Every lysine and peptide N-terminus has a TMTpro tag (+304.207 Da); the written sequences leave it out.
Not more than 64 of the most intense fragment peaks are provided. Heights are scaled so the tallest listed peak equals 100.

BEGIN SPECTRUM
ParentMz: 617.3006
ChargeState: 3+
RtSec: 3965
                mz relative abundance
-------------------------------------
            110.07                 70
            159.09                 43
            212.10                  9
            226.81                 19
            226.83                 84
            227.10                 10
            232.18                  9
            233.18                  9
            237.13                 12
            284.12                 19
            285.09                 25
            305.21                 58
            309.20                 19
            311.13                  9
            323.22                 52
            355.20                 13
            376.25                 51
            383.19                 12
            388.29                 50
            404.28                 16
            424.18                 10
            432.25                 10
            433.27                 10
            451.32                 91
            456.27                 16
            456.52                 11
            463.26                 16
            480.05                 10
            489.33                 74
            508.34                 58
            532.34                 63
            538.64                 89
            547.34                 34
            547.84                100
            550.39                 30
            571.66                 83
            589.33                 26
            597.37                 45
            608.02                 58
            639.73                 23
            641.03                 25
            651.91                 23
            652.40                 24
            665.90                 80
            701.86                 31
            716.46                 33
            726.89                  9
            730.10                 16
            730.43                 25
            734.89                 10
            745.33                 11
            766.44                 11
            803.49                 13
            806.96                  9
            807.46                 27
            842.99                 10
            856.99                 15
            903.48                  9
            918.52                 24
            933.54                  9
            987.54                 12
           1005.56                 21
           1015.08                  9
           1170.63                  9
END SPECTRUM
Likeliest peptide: ALQVSDSPENGAWDG
Match probability: 90%
Chemical formula: C73[13C]7H121N19[15N]2O29
Theoretical neutral mass: 1848.8815 Da
Error: -0.8 ppm
Intensity explained: 17%
Labelled peaks:
- 376.25: b1
- 489.33: b2
- 716.46: b4
- 803.49: b5
- 918.52: b6
- 1005.56: b7
- 987.54: b7-H2O
- 159.09: W immonium
- 305.21: whole tag

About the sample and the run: The sample was taken from Bdellovibrio bacteriovorus HD100. Sample details: strain: HD100 and K-12 MG1655; material: cell pellet; genotype: wild type; medium: Ca/HEPES buffer. Protease used: trypsin. Recorded on Orbitrap Fusion Lumos.